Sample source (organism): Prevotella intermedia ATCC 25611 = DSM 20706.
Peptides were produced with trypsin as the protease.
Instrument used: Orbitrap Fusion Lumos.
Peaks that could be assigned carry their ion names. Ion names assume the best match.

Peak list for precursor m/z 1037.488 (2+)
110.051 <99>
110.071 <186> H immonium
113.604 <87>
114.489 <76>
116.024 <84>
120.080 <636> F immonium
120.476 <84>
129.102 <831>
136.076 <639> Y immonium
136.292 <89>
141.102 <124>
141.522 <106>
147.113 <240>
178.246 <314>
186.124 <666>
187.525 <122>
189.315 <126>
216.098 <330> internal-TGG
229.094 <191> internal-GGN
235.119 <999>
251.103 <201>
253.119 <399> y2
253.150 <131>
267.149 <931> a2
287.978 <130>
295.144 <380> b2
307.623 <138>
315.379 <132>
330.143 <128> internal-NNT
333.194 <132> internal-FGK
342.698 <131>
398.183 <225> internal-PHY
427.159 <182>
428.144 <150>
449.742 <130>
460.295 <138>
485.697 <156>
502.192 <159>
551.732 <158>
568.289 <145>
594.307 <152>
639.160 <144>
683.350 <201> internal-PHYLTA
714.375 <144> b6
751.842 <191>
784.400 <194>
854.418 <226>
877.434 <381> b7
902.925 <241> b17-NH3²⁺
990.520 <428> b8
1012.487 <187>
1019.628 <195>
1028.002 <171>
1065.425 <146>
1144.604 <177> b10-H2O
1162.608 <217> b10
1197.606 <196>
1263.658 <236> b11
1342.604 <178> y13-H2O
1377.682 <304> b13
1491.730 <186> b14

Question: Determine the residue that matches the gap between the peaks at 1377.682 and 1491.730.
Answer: Gap: 114.048 | Match: asparagine (N) | Residue mass: 114.043

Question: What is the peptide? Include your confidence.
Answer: FFGKPHYLTATGGNNTDYA
Confidence in the match: almost certain
Next best: none

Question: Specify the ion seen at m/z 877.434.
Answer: It is b7 at m/z 877.434: the first 7 residues (FFGKPHY), charge 1+.